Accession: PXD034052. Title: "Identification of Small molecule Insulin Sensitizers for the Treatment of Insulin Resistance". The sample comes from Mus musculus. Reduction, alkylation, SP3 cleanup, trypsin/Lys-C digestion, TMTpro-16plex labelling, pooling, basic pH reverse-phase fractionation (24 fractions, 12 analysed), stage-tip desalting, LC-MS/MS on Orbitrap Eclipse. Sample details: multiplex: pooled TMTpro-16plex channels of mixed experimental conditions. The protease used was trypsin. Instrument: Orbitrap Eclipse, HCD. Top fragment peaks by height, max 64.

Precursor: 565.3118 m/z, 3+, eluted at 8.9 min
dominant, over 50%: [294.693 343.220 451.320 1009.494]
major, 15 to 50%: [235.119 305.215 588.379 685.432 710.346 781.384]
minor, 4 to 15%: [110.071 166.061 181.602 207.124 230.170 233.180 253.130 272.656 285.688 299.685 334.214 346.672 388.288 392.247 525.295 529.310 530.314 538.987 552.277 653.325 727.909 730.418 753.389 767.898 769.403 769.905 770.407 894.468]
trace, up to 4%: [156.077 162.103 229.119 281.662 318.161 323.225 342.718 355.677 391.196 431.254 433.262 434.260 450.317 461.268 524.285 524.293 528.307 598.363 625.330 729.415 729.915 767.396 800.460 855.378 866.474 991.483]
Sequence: (+304.21)-SC(+57.02)TGALDPHK(+304.21) (high, 99%)
Chemical formula: C60[13C]14H122N16[15N]4O22S
Calculated mass: 1692.9114 Da
Share of listed intensity explained: 74%
Cleavages seen: 9 of 9
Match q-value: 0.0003
From protein: tRNA (adenine(58)-N(1))-methyltransferase non-catalytic subunit TRM6 (Trmt6, Q8CE96)
Residues: 472-481
Species: Mus musculus
Peak annotations: y(1) +K(+304.21) 451.32, y(2) +H 588.38, y(2) 2+ 294.69, y(3) +P 685.43, y(3) 2+ 343.22, y(4) +D 800.46, b(1) +(+304.21)-S 392.25, b(2) +C(+57.02) 552.28, b(3) +T 653.33, b(4) +G 710.35, b(5) +A 781.38, b(6) +L 894.47, b(7) +D 1009.49, b(7)-H2O 991.48, a(2) 524.29, a(3) 625.33, a(5) 753.39, a(6) 866.47, internal PH-CO 207.12, internal LD 229.12, internal PH 235.12, imm(H) 110.07, whole tag 305.22